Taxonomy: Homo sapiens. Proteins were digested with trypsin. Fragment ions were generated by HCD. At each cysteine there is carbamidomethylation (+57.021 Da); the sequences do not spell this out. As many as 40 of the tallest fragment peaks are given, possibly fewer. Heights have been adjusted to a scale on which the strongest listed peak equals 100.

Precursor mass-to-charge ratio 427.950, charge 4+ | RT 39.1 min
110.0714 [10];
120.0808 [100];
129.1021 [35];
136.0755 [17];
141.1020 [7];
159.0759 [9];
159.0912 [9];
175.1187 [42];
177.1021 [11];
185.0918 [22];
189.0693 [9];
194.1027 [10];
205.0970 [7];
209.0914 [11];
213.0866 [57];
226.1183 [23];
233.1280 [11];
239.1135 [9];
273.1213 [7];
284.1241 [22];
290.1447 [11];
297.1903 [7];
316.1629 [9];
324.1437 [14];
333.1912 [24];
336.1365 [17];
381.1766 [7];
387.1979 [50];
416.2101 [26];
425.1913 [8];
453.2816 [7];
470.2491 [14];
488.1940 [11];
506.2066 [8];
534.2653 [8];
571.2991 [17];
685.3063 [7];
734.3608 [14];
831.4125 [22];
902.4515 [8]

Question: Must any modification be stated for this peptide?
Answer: No reportable modification.

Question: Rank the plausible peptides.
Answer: MGFSTAPDAPYTHWK (confidence 0.99)

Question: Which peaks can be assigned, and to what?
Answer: Imm-H at 110.07, Imm-F at 120.08, y1-H2O+ at 129.10, Imm-Y at 136.08, Imm-W at 159.09, int. GF-CO at 177.10, int. PD-CO at 185.09, b2+ at 189.07, int. GF at 205.10, int. PD at 213.09, int. TH at 239.11, int. APD at 284.12, y2-NH3+ at 316.16, int. HW at 324.14, y2+ at 333.19, b3+ at 336.14, int. PDAP at 381.18, y6++ at 416.21, int. THW at 425.19, y3+ at 470.25, b5-H2O+ at 506.21, y4+ at 571.30, int. PYTHW at 685.31, y5+ at 734.36, y6+ at 831.41, y7+ at 902.45

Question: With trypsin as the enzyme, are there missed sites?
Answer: None present.

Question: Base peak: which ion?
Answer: m/z 120.0808 is due to Imm-F, that is, the immonium ion of phenylalanine.

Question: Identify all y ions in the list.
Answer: y2, y3, y4, y5, y6 and y7.